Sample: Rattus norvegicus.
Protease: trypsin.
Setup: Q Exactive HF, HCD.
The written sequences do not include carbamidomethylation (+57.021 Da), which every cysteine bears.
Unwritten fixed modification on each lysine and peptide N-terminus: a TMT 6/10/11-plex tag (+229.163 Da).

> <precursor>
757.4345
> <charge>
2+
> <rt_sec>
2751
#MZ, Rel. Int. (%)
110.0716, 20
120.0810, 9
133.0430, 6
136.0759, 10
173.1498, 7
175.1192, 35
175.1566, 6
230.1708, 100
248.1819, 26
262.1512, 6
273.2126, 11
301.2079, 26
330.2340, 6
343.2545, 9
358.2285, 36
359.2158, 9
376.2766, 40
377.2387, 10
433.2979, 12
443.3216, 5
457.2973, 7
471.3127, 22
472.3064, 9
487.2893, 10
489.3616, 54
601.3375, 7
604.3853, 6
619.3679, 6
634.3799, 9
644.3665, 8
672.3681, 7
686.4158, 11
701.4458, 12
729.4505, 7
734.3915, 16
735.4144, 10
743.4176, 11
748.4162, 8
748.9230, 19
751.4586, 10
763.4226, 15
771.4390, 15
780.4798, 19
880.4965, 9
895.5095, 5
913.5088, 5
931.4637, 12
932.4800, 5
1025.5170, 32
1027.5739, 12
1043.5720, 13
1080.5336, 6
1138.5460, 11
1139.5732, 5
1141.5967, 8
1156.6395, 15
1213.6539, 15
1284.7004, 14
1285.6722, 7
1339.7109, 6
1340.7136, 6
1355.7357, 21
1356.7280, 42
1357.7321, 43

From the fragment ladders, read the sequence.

Precursor: m/z 757.4345; charge: 2+; neutral mass: 1512.854 Da.

y series (read from the C-terminus; start 19.018, water plus a proton):
y1 175.1192: +156.1014 = R
y 743.4176: +568.2984 = an unresolved gap
y 1027.5739: +284.1563 = a gap (could be Q + R, in either order)
y 1213.6539: +186.0800 = W
How far from the last y ion to MH+? 300.21 = A with the terminal +229.16

b ladder as read from the N-terminus, with a proton (1.007) as the base:
b1 301.2079: +300.2006 = A with the terminal +229.16
b2 487.2893: +186.0814 = W
b3 601.3375: +114.0482 = N
b4 672.3681: +71.0306 = A
b5 771.4390: +99.0709 = V
b6 931.4637: +160.0247 = C(+57.02)
b8 1141.5967: +210.1330 = a gap (could be L/I + P, in either order)
Last b ion to MH+ minus water: 354.25 = an unresolved gap

Joining the ladders at b 1141.5967 and y 175.1192: 198.15 = possibly V + V

Together the steps give AWNAVC[210.1330][198.15]R, with each open stretch written as its mass.

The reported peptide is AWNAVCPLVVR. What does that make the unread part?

210.1330 Da is PL, whose residues add up to 210.137.
198.15 Da is VV, whose residues add up to 198.137.
Peptide mass: 1512.844 Da (calculated).

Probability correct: 0.90
Peak identities:
230.17  whole tag
175.12  y1
301.21  b1
748.92  precursor-NH3²⁺
771.44  b5
1213.65  y10
1027.57  y9
931.46  b6
273.21  a1
743.42  y6
487.29  b2
748.42  precursor-H2O²⁺
1141.60  b8
672.37  b4
601.34  b3
133.04  imm(C(cam))
Another precursor seems to contribute: QLYEFDIK, charge 2, m/z 757.44; its peaks: y1 376.28, b2 471.31, y2 489.36, y3 604.39, b3 634.38, y4 751.46, b4 763.42, y5 880.50, b6 1025.52